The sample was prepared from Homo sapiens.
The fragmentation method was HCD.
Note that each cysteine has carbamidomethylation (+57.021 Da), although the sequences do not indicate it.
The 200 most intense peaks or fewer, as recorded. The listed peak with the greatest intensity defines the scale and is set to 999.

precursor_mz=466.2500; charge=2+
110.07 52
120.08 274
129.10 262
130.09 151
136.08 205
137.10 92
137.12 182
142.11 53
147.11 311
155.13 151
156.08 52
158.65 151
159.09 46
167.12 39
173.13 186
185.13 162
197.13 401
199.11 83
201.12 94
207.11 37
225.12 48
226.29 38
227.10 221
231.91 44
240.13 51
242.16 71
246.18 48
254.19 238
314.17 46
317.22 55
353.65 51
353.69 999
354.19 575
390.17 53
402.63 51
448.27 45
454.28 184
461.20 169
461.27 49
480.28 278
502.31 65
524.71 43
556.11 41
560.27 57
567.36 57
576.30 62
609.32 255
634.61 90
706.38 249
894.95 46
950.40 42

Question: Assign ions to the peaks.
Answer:
* 353.69 = y6++
* 354.19 = y6++ isotope
* 147.11 = y1
* 480.28 = y4
* 129.10 = y1-H2O
* 609.32 = y5
* 706.38 = y6
* 136.08 = imm(Y)
* 461.20 = internal PQ[+0.9840]YA
* 130.09 = y1-NH3
* 317.22 = y3
* 390.17 = internal PQ[+0.9840]Y
* 246.18 = y2

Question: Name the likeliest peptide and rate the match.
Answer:
- QPPQ[+0.9840]YAVK, 0.99

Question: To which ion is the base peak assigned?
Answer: The ion observed at m/z 353.69 is y6++. It represents the last 6 residues (PQYAVK), charge 2+.